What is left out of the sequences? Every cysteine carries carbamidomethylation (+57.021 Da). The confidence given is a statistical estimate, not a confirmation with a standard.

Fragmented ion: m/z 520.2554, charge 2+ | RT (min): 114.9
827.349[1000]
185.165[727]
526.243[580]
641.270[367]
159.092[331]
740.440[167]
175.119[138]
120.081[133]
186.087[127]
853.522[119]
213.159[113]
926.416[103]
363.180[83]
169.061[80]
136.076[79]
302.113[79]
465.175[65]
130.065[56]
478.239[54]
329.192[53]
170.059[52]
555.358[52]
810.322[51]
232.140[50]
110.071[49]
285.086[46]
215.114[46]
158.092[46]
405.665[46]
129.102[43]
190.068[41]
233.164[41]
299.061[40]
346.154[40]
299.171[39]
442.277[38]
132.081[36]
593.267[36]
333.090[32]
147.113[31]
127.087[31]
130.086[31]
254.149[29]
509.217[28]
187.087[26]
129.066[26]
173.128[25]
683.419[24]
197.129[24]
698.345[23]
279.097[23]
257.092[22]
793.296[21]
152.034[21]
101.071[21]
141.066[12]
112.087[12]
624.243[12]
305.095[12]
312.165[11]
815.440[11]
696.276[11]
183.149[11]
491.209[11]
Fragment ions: 175.12 (y1 +R); 232.14 (y2 +G); 363.18 (y3 +M); 526.24 (y4 +Y); 641.27 (y5 +D); 827.35 (y6 +W); 926.42 (y7 +V); 213.16 (b2 +LV); 158.09 (y1-17); 215.11 (y2-17); 346.15 (y3-17); 509.22 (y4-17); 624.24 (y5-17); 810.32 (y6-17); 405.67 (y6-17(2+)); 185.17 (a2); 279.10 (int. DY); 302.11 (int. WD); 465.18 (int. WDY); 112.09 (imm. R-17); 136.08 (imm. Y); 159.09 (imm. W)
ID: LVWDYMGR
Estimated confidence: 99%
Mods: none
Molecular formula: C48H70N12O12S
Mass error: +0.5 ppm
Explained intensity: 69%
Measured neutral mass: 1038.496 Da

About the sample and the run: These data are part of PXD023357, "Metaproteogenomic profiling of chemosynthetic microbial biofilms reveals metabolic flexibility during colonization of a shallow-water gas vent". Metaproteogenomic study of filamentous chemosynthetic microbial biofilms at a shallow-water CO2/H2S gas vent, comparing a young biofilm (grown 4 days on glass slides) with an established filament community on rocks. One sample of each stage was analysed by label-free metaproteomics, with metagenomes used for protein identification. The protease here was trypsin.